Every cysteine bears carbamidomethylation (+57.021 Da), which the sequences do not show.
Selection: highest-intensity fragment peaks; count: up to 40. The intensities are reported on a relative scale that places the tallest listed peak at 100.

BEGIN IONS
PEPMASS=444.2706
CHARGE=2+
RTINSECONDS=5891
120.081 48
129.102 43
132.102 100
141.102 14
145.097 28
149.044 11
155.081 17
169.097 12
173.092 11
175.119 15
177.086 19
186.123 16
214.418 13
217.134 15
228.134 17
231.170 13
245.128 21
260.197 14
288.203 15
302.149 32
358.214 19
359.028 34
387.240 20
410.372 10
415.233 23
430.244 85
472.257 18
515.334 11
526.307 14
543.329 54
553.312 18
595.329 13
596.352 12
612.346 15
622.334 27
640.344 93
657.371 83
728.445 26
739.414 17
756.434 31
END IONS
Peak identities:
* 120.081 = Imm-F
* 132.102 = y1
* 155.081 = internal GP
* 169.097 = b2-NH3
* 186.123 = b2
* 217.134 = internal PF-CO
* 228.134 = internal LN
* 231.170 = y2
* 245.128 = internal PF
* 302.149 = internal GPF
* 358.214 = internal PFL
* 415.233 = internal GPFL
* 430.244 = b4
* 472.257 = internal PFLN
* 515.334 = a5
* 526.307 = b5-NH3
* 543.329 = b5
* 640.344 = b6-NH3
* 657.371 = b6
* 728.445 = a7
* 739.414 = b7-NH3
* 756.434 = b7
Proposed sequence: KGPFLNVL, 0.98
PTMs: none | Molecular formula: C43H70N10O10 | Theoretical neutral mass: 886.5276 Da | Error: -1.1 ppm | Backbone bonds with an ion: 5 of 7 | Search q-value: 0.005 | From protein: Calponin-homology (CH) domain-containing protein (DPMN_010357, A0A9D4S1G5) | Precursor neutral mass: 886.527 Da | Cleavage: one end was not made by the enzyme | Order taken from the database: K1-G2, P3-F4

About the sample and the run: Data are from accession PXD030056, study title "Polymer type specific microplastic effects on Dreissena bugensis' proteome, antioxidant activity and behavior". Sample species: Dreissena rostriformis bugensis. Conditions of this sample: material: digestive gland. The protease used was trypsin. Source instrument: Q Exactive HF-X.